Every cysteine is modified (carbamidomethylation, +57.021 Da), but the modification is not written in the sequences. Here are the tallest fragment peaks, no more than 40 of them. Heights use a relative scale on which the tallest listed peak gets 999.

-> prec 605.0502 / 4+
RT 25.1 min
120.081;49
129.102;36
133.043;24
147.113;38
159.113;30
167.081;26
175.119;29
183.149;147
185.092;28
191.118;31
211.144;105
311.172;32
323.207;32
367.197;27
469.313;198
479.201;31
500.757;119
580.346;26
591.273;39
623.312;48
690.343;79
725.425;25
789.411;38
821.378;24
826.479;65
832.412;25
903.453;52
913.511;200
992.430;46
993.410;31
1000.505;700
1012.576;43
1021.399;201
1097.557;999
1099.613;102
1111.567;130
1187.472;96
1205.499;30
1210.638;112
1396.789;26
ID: M[Oxidation]ETTHSFGNPSISVSTQQPPKK
Est. probability: 0.90
Theoretical neutral mass: 2416.1693 Da; Intensity explained: 29%; Protein match: Lipoma-preferred partner (LPP, Q93052); Protein positions: 23-44; Protein's organism: Homo sapiens; Order not shown by the fragments: M1-N9, P10-S11, P19-K21
Fragment matches: 120.081 immonium F, 129.102 y1-18, 147.113 y1, 323.207 internal-PPK, 469.313 y4, 580.346 y5-17, 725.425 y6, 826.479 y7, 913.511 y8, 993.410 a9, 1012.576 y9, 1021.399 b9, 1099.613 y10, 1187.472 b11-18, 1205.499 b11, 1396.789 y13

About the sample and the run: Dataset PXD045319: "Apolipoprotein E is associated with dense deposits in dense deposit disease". The material is from Homo sapiens. Recorded for this sample: material: laser-microdissected glomeruli (FFPE kidney biopsy). Proteolytic enzyme: trypsin.